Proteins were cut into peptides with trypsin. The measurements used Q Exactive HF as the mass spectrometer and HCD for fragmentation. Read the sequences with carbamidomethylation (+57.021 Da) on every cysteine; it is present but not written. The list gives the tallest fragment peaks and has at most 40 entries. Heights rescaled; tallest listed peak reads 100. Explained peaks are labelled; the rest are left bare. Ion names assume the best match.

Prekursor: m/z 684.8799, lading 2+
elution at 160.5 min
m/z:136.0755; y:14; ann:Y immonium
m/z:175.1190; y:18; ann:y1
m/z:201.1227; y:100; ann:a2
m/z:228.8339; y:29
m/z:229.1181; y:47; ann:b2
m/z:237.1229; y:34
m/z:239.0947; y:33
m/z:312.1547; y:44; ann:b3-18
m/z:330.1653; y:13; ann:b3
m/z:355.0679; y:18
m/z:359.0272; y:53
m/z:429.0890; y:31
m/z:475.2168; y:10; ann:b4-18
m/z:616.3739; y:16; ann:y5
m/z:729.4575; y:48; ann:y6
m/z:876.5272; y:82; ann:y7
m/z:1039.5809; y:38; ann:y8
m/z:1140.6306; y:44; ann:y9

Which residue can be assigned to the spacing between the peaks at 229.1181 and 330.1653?
The peaks are 101.0472 apart, matching threonine (T) with residue mass 101.0477.

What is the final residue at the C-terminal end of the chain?
R, that is, arginine.

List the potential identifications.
{"DITYFIQSLLR": "99%"}

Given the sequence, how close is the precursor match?
The mass error is +0.3 ppm, as the calculated m/z is 684.8797.

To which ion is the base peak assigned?
The peak at m/z 201.1227 is assigned to a2, which represents the first 2 residues (DI), charge 1+, minus CO.

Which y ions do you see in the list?
y1, y5, y6, y7, y8 and y9.

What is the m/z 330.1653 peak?
The peak at m/z 330.1653 belongs to b3, i.e. the first 3 residues (DIT), charge 1+.